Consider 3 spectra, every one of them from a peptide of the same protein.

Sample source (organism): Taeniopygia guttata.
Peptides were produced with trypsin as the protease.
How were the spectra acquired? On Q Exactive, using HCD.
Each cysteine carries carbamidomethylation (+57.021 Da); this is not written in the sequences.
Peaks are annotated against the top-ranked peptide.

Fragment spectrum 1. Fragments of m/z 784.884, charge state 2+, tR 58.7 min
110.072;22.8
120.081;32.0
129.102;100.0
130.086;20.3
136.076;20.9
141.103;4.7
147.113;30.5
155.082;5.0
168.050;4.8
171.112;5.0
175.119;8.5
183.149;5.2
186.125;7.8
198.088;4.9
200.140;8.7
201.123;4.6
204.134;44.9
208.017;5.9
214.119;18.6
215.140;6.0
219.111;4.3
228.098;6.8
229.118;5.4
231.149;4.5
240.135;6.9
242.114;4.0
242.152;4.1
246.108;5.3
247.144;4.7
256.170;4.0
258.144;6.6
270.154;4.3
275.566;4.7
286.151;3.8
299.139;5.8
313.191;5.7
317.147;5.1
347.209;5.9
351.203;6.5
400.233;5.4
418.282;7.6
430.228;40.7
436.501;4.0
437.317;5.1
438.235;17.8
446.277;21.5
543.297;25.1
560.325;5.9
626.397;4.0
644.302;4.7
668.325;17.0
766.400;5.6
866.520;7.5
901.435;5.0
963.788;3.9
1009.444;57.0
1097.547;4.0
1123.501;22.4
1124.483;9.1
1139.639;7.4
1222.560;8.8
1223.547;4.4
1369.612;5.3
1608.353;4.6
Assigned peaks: 120.081 = imm(F), 129.102 = y1-H2O, 130.086 = y1-NH3, 147.113 = y1, 186.125 = y2-H2O, 200.140 = b2, 204.134 = y2, 214.119 = int VN, 219.111 = int AF, 247.144 = int FV, 347.209 = b3, 351.203 = y3, 418.282 = a4, 438.235 = y4, 446.277 = b4, 543.297 = b5-NH3, 560.325 = b5, 668.325 = y6, 901.435 = b8, 1009.444 = y9, 1123.501 = y10, 1222.560 = y11
Candidates, best first: {"KAFVNPEDTESFGK": "99%"}

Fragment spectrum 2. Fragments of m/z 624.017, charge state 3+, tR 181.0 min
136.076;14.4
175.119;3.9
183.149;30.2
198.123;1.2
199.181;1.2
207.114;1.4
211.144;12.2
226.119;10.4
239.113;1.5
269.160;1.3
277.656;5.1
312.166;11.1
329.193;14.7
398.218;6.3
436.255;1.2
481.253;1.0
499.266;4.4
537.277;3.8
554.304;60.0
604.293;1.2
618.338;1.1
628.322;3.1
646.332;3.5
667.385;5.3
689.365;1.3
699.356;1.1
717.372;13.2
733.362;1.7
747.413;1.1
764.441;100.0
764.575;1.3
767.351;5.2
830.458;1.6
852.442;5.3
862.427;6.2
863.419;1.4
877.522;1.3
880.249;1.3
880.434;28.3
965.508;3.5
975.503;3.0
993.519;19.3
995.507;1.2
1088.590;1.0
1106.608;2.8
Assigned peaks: 136.076 = imm(Y), 175.119 = y1, 183.149 = int IP-CO, 198.123 = int PQ-CO, 211.144 = int IP, 226.119 = int PQ, 239.113 = int HT, 277.656 = y5^2, 312.166 = y3-NH3, 329.193 = y3, 398.218 = b3, 436.255 = int PLPQ, 481.253 = b4-H2O, 499.266 = b4, 537.277 = y5-NH3, 554.304 = y5, 618.338 = prec-NH3^3, 628.322 = b5-H2O, 646.332 = b5, 667.385 = y6, 699.356 = b6-H2O, 717.372 = b6, 747.413 = y7-NH3, 764.441 = y7, 852.442 = a7, 862.427 = b7-H2O, 877.522 = y8, 880.434 = b7, 975.503 = b8-H2O, 993.519 = b8, 1088.590 = b9-H2O, 1106.608 = b9
Candidates, best first: {"IFHTFAYLIPLPQPGR": "99%"}

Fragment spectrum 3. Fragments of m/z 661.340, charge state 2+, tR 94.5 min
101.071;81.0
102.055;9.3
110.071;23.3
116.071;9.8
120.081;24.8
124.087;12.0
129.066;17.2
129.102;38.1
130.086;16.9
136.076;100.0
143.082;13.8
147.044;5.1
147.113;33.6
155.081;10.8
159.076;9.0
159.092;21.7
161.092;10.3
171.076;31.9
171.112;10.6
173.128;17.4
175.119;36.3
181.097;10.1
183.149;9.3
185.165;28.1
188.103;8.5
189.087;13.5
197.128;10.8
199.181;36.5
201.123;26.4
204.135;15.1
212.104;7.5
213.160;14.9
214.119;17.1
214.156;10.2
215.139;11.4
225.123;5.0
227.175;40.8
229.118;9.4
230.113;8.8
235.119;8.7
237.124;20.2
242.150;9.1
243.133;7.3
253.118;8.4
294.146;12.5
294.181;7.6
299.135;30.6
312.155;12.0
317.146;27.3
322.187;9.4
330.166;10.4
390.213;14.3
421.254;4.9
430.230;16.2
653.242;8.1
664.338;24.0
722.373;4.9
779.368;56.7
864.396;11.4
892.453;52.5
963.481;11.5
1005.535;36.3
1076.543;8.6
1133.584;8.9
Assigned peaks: 101.071 = imm(Q), 102.055 = imm(E), 120.081 = imm(F), 161.092 = a2, 171.076 = b2-H2O, 175.119 = y1, 189.087 = b2, 299.135 = b3-H2O, 317.146 = b3, 322.187 = y2, 421.254 = y3, 430.230 = b4, 664.338 = y5, 779.368 = y6, 892.453 = y7, 1005.535 = y8, 1133.584 = y9
Candidates, best first: {"STQLIDNEVFR": "99%"}

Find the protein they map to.
Microsomal glutathione S-transferase 1 (MGST1, B5G0B4).

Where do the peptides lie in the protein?
STQLIDNEVFR (4-14), KAFVNPEDTESFGK (42-55), IFHTFAYLIPLPQPGR (115-130).

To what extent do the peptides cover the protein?
Coverage by residue: 41 of 155 (26%).